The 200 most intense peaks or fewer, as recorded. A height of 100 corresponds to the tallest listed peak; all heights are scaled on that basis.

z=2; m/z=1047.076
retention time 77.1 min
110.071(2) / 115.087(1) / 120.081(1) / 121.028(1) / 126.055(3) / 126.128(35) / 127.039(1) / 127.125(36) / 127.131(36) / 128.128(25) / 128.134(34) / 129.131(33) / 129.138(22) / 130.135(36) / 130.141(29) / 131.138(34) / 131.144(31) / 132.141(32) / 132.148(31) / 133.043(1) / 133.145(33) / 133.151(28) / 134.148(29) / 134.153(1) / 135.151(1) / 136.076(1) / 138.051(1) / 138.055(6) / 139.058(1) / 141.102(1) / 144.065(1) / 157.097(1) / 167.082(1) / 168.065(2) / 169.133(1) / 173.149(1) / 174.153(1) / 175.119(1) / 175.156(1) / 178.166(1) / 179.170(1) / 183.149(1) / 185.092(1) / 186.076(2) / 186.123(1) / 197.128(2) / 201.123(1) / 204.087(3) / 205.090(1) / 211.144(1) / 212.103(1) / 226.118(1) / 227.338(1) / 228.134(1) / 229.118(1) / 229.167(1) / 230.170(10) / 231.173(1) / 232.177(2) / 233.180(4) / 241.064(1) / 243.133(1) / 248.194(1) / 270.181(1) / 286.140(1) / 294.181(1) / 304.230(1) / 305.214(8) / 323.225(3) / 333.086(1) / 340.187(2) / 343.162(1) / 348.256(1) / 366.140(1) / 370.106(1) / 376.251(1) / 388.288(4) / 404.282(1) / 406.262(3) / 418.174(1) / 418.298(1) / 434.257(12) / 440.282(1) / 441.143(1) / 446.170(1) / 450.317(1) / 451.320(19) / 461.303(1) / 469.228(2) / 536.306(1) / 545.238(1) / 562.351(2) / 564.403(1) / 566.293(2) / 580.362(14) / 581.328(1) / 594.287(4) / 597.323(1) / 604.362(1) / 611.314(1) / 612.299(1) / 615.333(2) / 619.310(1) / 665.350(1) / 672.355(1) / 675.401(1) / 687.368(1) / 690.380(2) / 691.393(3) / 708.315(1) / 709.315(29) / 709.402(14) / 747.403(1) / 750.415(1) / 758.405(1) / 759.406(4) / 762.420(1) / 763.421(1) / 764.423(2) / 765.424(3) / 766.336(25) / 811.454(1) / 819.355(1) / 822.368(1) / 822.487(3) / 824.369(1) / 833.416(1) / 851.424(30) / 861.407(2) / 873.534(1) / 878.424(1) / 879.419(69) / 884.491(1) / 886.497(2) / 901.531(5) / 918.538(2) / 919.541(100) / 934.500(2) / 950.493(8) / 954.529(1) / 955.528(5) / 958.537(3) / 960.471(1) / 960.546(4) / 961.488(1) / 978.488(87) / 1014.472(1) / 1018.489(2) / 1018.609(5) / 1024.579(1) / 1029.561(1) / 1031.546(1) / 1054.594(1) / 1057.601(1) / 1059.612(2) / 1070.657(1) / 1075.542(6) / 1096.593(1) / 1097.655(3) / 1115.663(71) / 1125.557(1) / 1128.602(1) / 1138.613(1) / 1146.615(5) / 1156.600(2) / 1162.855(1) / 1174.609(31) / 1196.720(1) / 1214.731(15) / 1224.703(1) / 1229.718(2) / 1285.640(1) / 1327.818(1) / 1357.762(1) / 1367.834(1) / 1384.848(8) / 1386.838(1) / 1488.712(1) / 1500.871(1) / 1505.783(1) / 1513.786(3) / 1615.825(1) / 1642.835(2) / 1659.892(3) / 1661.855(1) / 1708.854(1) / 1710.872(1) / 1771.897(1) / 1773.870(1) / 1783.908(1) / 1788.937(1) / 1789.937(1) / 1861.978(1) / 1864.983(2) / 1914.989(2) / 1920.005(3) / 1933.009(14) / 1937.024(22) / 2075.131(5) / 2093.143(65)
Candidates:
1. [TMTpro]-EC[Carbamidomethyl]DGIVPVPLEEK[TMTpro]: 99%
Calculated mass: 2092.1371 Da
Backbone bonds with an ion: 12 of 12
Source protein: Small ribosomal subunit protein bS6m (Mrps6, F1M6D0)
Neutral mass: 2092.137 Da
Residues the ladder does not order: none
Marked peaks:
reporter: 126.128
reporter: 127.125
reporter: 127.131
reporter: 128.128
reporter: 128.134
reporter: 129.131
reporter: 129.138
reporter: 130.135
reporter: 130.141
reporter: 131.138
reporter: 131.144
reporter: 132.141
reporter: 132.148
imm(C(cam)): 133.043
reporter: 133.145
reporter: 133.151
reporter: 134.148
reporter: 134.153
reporter: 135.151
int(VP-CO): 169.133
int(PL-CO): 183.149
int(VP): 197.128
int(PL): 211.144
int(LE): 243.133
int(GIV): 270.181
int(DGI): 286.140
int(PVP): 294.181
whole tag: 305.214
int(C[Carbamidomethyl]DG): 333.086
int(PLE): 340.187
a1+: 406.262
b1+: 434.257
int(C[Carbamidomethyl]DGI): 446.170
y1+: 451.320
int(PLEE): 469.228
int(PVPLE): 536.306
y2-H2O+: 562.351
a2+: 566.293
y2+: 580.362
b2+: 594.287
int(PVPLEE): 665.350
y3-H2O+: 691.393
b3+: 709.315
y3+: 709.402
b4+: 766.336
y4+: 822.487
a5+: 851.424
b5-H2O+: 861.407
b5+: 879.419
y5-H2O+: 901.531
y5+: 919.541
a6+: 950.493
b6-H2O+: 960.471
b6+: 978.488
y6+: 1018.609
b7+: 1075.542
y7-H2O+: 1097.655
y7+: 1115.663
a8+: 1146.615
b8-H2O+: 1156.600
b8+: 1174.609
y8-H2O+: 1196.720
y8+: 1214.731
y9+: 1327.818
y10+: 1384.848
b11+: 1513.786
b12+: 1642.835
y12+: 1659.892
precursor+: 2093.143

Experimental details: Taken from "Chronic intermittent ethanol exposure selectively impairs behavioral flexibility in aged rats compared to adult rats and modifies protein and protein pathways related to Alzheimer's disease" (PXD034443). Source organism: Rattus norvegicus. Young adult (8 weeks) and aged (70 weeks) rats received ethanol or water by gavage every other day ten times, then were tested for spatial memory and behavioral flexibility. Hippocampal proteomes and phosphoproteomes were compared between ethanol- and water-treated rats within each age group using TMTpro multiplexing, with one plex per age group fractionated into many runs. Conditions of this sample: material: hippocampus; time: young adult (8 weeks old at start); tmt mix: ethanol gavage and water gavage rats; fraction: 16. Digest: trypsin. The instrument was Q Exactive HF.